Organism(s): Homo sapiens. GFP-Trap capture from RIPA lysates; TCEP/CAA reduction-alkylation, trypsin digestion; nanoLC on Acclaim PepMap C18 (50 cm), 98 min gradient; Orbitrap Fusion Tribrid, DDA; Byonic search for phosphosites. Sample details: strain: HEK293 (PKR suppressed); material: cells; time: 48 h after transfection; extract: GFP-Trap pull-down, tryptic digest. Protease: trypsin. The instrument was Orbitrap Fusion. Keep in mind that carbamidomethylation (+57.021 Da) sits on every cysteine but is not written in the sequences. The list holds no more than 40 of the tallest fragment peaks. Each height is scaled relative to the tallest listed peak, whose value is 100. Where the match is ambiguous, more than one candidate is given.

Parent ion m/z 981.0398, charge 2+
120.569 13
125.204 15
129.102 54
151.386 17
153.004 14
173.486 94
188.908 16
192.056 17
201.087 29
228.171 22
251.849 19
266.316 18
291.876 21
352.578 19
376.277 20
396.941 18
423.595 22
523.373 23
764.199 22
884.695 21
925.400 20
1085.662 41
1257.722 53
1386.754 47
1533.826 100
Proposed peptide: AEVKFEGDTLVNRIELK [90%]
Mods: none
Calculated mass: 1960.0629 Da
Error: +1.1 ppm
Matched intensity: 43%
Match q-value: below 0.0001
Organism: Aequorea victoria
Observed mass: 1960.065 Da
Order not fixed by the main ion series: A1-E2, V3-K4, G7-D8, T9-K17
Peaks accounted for: y13 = 1533.826, y1-18 = 129.102, y11 = 1257.722, y12 = 1386.754, y9 = 1085.662, b2 = 201.087